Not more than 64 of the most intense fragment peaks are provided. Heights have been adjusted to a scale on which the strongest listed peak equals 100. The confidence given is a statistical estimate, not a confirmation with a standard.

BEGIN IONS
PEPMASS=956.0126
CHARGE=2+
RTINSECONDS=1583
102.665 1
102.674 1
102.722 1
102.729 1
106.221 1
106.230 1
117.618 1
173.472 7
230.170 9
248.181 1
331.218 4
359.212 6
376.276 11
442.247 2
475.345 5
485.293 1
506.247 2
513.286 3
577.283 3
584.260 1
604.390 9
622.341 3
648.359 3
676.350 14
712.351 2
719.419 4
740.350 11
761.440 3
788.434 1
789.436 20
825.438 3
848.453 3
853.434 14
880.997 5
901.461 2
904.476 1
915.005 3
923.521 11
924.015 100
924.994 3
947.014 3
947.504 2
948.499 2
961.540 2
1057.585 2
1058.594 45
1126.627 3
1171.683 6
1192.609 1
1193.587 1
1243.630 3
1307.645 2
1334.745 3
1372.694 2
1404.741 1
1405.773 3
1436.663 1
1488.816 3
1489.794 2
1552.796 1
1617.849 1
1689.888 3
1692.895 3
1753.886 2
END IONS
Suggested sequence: [TMT6plex]-EM[Oxidation]AYIPLEDEVK[TMT6plex]
Posterior probability: 99%
Modified residues: a TMT 6/10/11-plex tag on the N-terminus, oxidation on M2 and a TMT 6/10/11-plex tag on K12
Precursor mass error: -0.3 ppm
Explained intensity: 79%
Protein match: ADP,ATP carrier protein (CHLRE_08g358526v5, A8JID6)
Residues: 480-491
Measured neutral mass: 1910.011 Da
Stretches of unproven order: none
Interpreted peaks:
precursor-64^2: 924.015
y7: 1058.594
b5-64: 789.436
b5: 853.434
b4-64: 676.350
y1: 376.276
b4: 740.350
y3: 604.390
cleaved tag: 230.170
b1: 359.212
y8: 1171.683
y2: 475.345
a1: 331.218
y4: 719.419
y9: 1334.745
precursor-18^2: 947.014
b3: 577.283
b3-64: 513.286
y5: 848.453
a5: 825.438
y10: 1405.773
y11-64: 1488.816
y6: 961.540
b2-64: 442.247
a4: 712.351
precursor-17^2: 947.504
b10-64: 1372.694
b2: 506.247
b9: 1307.645
internal-PLEDE: 584.260
b8: 1192.609
y11: 1552.796
b10: 1436.663

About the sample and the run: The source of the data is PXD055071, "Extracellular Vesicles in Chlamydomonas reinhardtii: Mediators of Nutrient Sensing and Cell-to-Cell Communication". This one is from Chlamydomonas reinhardtii. Recorded for this sample: material: extracellular vesicles from culture medium. Proteins were subjected to digestion with trypsin. Acquisition details: instrument Orbitrap Fusion, fragmentation HCD.